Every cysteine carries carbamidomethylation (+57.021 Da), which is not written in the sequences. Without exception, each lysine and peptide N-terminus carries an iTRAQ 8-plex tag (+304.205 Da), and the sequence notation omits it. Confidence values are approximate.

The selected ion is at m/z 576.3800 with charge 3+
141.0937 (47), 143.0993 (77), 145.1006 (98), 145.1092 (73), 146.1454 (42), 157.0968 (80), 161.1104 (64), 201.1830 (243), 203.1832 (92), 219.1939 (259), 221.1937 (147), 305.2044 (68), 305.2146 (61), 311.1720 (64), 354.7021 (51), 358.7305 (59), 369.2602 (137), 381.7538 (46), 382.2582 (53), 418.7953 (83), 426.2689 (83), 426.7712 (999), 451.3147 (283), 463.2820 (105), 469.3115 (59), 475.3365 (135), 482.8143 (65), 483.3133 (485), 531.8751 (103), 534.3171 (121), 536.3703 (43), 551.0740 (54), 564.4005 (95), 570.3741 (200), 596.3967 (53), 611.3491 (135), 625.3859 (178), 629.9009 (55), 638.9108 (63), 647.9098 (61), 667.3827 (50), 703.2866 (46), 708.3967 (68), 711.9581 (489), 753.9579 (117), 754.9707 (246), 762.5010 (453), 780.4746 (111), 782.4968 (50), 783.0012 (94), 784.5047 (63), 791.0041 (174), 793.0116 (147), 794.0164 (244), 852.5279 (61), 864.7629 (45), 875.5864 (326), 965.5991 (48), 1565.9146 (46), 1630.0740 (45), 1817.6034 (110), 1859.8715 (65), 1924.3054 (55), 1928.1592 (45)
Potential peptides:
#1 KDLPTLK (secure, 98%)
Modifications: only the fixed ones
Explained intensity: 39%
Backbone bonds with an ion: 5 of 6
Observed mass: 1726.118 Da
What each peak is: 305.2146 -> intact tag, 369.2602 -> b1^2, 381.7538 -> y4^2, 426.7712 -> b2^2, 451.3147 -> y1, 483.3133 -> b3^2, 564.4005 -> y2, 570.3741 -> precursor-18^3, 629.9009 -> b6-18^2, 638.9108 -> b6^2, 762.5010 -> y4, 852.5279 -> b2, 875.5864 -> y5

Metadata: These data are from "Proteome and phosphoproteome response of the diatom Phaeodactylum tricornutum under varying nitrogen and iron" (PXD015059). organism=Phaeodactylum tricornutum. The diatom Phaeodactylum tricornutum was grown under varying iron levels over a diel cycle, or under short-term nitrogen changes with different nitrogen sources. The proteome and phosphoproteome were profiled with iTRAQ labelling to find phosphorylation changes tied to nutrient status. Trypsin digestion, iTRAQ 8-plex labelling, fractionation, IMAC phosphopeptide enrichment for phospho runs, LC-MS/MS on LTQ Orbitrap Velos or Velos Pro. Data acquired on LTQ Orbitrap Velos.